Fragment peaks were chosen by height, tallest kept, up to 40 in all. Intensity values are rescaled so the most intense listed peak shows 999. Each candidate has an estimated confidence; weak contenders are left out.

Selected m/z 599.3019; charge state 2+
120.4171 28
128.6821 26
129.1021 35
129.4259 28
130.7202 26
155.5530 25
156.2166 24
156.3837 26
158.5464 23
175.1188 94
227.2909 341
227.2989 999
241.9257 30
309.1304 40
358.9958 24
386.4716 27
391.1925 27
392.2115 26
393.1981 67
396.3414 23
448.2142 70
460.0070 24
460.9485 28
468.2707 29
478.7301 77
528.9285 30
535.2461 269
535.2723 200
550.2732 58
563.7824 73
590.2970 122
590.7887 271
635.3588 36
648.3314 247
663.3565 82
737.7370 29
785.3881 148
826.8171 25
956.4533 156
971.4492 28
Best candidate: AGLGNHLSGSER
Reliability: 99%
PTMs: none
Molecular formula: C48H80N18O18
Theoretical neutral mass: 1196.5898 Da
Mass error: -0.5 ppm
Explained intensity: 52%
Source protein: Transforming growth factor-beta-induced protein ig-h3 (TGFBI, Q15582)
Observed mass: 1196.589 Da
Peptide ends: one end was not made by the enzyme
Peak labels: 175.1188 [y1] | 309.1304 [internal GNH] | 391.1925 [y3] | 393.1981 [y7++] | 448.2142 [y4] | 478.7301 [y9++] | 535.2461 [y5] | 535.2723 [y10++] | 550.2732 [b6] | 563.7824 [y11++] | 590.2970 [precursor-H2O++] | 590.7887 [precursor-NH3++] | 635.3588 [a7] | 648.3314 [y6] | 663.3565 [b7] | 785.3881 [y7] | 956.4533 [y9]

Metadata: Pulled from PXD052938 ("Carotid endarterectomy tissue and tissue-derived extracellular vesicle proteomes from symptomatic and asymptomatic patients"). Organism(s): Homo sapiens. Protein digestion was performed with trypsin. The measurements used Orbitrap Exploris 480 as the mass spectrometer and HCD for fragmentation.